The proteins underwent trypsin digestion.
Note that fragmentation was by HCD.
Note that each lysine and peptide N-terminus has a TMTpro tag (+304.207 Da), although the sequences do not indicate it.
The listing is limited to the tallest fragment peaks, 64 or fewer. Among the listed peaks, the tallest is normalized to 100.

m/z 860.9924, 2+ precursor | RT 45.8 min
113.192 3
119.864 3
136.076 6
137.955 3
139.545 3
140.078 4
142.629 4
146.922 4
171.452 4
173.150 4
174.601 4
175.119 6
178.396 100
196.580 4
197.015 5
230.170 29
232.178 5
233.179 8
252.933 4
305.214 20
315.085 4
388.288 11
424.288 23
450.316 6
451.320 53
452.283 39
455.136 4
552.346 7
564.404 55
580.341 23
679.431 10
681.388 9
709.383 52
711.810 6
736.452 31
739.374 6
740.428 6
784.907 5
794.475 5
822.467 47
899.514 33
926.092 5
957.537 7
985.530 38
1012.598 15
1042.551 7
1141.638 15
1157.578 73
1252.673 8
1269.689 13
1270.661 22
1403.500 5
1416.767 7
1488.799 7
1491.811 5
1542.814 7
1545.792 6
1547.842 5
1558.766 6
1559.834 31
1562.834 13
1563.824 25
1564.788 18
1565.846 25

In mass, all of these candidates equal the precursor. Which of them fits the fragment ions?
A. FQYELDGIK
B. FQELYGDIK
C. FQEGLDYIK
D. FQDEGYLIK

Best fit: B

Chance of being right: 0.99
Ions assigned: imm Y = 136.076, intact tag = 305.214, a1 = 424.288, y1 = 451.320, b1 = 452.283, a2 = 552.346, y2 = 564.404, b2 = 580.341, y3 = 679.431, a3 = 681.388, b3 = 709.383, y4 = 736.452, a4 = 794.475, b4 = 822.467, y5 = 899.514, a5 = 957.537, b5 = 985.530, y6 = 1012.598, b6 = 1042.551, y7 = 1141.638, b7 = 1157.578, y8 = 1269.689, b8 = 1270.661